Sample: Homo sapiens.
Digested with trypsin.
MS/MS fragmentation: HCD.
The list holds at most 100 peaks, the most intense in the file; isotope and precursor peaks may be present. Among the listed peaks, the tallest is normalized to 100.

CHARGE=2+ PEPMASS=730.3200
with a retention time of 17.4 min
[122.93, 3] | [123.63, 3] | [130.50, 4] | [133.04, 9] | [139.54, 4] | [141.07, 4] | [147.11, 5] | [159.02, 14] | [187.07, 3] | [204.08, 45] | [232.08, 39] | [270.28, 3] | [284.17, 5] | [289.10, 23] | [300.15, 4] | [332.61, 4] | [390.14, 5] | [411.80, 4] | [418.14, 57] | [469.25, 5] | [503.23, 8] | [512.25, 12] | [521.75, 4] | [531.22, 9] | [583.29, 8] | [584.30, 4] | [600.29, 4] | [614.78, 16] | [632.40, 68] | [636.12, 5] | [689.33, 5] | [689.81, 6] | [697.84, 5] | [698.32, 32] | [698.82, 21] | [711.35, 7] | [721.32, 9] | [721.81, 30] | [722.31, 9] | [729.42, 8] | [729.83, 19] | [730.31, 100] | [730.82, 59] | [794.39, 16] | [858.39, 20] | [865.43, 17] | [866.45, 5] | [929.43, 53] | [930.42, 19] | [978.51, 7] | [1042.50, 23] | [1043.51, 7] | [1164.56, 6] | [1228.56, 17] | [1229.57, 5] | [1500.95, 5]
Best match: C(+57.02)AGEIAM(+15.99)QANNHK [90%]
Formula: C57H94N20O21S2; Theoretical neutral mass: 1458.6344 Da; Share of listed intensity explained: 59%; Cleavages seen: 10 of 12; Taxon: Homo sapiens; Precursor neutral mass: 1458.625 Da
Fragment annotation: a1 at 133.04; y1 at 147.11; int(GE) at 187.07; a2 at 204.08; b2 at 232.08; y2 at 284.17; b3 at 289.10; int(GEI) at 300.15; a4 at 390.14; b4 at 418.14; a5 at 503.23; y4 at 512.25; y9^2 at 521.75; b5 at 531.22; y5 at 583.29; y5+i at 584.30; y11^2 at 614.78; parent-CH4SO^2 at 698.32; parent-CH4SO^2+i at 698.82; y6 at 711.35; parent-H2O^2 at 721.32; parent-NH3^2 at 721.81; parent-NH3^2+i at 722.31; y7-CH4SO at 794.39; y7 at 858.39; y8-CH4SO at 865.43; y8 at 929.43; y9-CH4SO at 978.51; y9 at 1042.50; y9+i at 1043.51; y11 at 1228.56; y11+i at 1229.57